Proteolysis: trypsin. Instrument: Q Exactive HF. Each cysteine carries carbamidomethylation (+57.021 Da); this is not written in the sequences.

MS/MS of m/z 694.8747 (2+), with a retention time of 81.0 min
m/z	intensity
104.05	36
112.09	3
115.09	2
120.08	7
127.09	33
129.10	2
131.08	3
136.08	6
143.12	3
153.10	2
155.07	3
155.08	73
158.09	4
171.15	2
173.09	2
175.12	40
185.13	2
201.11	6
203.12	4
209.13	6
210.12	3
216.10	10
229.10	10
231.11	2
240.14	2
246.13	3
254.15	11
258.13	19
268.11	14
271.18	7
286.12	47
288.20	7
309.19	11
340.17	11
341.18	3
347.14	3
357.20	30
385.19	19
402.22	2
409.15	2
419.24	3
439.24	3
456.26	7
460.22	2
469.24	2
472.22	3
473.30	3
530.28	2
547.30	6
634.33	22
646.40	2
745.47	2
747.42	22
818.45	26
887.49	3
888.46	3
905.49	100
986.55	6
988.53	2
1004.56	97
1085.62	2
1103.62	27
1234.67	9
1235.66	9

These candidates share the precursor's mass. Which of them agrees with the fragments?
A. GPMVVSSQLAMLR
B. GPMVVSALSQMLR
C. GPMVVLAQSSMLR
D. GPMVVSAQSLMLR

Answer B: GPMVVSALSQMLR.

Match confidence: very strong, 99%
Fragment ions: 104.05 -> M immonium | 112.09 -> R-NH3 immonium | 127.09 -> a2 | 155.08 -> b2 | 158.09 -> y1-NH3 | 175.12 -> y1 | 185.13 -> internal-AL | 201.11 -> internal-PM-CO | 203.12 -> internal-MV-CO | 216.10 -> internal-SQ | 229.10 -> internal-PM | 231.11 -> internal-MV | 258.13 -> a3 | 268.11 -> b3-H2O | 271.18 -> y2-NH3 | 286.12 -> b3 | 288.20 -> y2 | 347.14 -> internal-SQM | 357.20 -> a4 | 385.19 -> b4 | 402.22 -> y3-NH3 | 419.24 -> y3 | 460.22 -> internal-LSQM | 530.28 -> y4-NH3 | 547.30 -> y4 | 634.33 -> y5 | 747.42 -> y6 | 818.45 -> y7 | 888.46 -> y8-NH3 | 905.49 -> y8 | 986.55 -> y9-H2O | 1004.56 -> y9 | 1085.62 -> y10-H2O | 1103.62 -> y10 | 1234.67 -> y11 | 1235.66 -> y11 isotope